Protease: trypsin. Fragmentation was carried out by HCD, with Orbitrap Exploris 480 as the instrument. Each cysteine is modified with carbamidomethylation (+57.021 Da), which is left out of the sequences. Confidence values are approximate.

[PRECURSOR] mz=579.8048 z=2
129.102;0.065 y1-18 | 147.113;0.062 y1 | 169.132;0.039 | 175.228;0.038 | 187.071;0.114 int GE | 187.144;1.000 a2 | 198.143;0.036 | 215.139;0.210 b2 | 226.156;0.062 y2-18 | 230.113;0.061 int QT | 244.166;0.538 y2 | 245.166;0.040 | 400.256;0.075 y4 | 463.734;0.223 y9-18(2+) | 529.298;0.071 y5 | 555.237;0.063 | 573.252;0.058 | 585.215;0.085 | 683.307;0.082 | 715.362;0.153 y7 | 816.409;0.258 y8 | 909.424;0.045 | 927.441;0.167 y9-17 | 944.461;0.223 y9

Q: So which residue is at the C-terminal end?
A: Lysine, symbol K.

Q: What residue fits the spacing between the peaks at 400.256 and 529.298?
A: The difference is 129.042, which corresponds to glutamate (E), residue mass 129.043.

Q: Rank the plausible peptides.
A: {"TLQTGEEGVPK": "99%"}